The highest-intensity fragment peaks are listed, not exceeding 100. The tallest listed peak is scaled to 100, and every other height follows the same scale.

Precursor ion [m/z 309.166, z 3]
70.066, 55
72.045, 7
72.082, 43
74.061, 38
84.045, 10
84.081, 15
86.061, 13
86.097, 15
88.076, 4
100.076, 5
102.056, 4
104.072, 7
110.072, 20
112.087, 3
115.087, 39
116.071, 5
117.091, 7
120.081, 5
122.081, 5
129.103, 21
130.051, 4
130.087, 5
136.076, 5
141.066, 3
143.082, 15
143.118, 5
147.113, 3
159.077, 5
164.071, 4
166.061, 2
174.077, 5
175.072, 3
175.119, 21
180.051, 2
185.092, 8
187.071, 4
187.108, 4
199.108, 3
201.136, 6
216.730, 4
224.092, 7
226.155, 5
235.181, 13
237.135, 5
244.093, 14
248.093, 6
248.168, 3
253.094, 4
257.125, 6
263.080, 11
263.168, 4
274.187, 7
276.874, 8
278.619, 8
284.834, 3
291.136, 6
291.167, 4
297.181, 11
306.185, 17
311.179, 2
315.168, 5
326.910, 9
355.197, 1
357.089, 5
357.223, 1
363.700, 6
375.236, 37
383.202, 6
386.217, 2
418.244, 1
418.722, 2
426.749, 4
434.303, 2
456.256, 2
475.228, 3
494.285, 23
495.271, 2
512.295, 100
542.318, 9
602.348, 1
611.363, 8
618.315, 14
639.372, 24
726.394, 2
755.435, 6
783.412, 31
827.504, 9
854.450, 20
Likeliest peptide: AAGDVHTVR
How sure: high, 99%
Elemental formula: C38H64N14O13 | Theoretical neutral mass: 924.4777 Da | Explained intensity: 52% | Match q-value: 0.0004 | Source protein: Ankyrin repeat and SOCS box protein 7 (ASB7, Q9H672) | Location: 23-31 | Species: Homo sapiens | Measured neutral mass: 924.476 Da | Order not fixed by the main ion series: none
Peak identities: immonium V = 72.082 | immonium T = 74.061 | immonium H = 110.072 | immonium R-NH3 = 112.087 | a2 = 115.087 | b2 = 143.082 | y1 = 175.119 | internal VH = 237.135 | internal AGD = 244.093 | y2 = 274.187 | y5-H2O(2+) = 297.181 | y5(2+) = 306.185 | y3-H2O = 357.223 | y6(2+) = 363.700 | y3 = 375.236 | y7-H2O(2+) = 383.202 | y8-H2O(2+) = 418.722 | y4-H2O = 494.285 | y4-NH3 = 495.271 | y4 = 512.295 | y5 = 611.363 | y6 = 726.394 | y7 = 783.412 | y8 = 854.450

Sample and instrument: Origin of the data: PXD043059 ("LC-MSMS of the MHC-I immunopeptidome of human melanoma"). Source species: Homo sapiens. Data were acquired on peptides that had not been treated with a protease. Acquisition was done on orbitrap.